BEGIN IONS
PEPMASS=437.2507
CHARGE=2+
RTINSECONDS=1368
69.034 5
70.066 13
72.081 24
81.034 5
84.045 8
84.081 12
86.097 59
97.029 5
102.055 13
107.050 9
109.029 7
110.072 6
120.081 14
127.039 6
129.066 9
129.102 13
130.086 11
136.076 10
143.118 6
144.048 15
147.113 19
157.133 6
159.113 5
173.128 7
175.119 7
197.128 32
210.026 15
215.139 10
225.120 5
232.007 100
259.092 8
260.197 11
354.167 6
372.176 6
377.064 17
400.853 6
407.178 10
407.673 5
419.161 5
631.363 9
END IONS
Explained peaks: y1 +K at 147.113; y2 +I at 260.197; y5 +EEL at 631.363; b3 +EIE at 372.176; y1-H2O at 129.102; y1-NH3 at 130.086; b2-H2O at 225.120; b3-H2O at 354.167; a1 at 102.055; a2 at 215.139; E-H2O immonium at 84.045; K-NH3 immonium at 84.081; L/I immonium at 86.097
Call: EIEELIK
ID confidence: more likely than not, 75%
Other possibilities: EELIELK [less likely, 10%]; EELELLK [less likely, 10%]
Measured neutral mass: 872.487 Da

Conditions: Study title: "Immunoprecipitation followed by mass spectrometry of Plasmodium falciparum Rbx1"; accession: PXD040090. The biological source of the sample is Plasmodium falciparum 3D7. Experimental condition: treatment: Myc-Trap immunoprecipitation; extract: anti-Myc immunoprecipitate eluate. Protease for the digest: trypsin. Acquired on Q Exactive HF with HCD.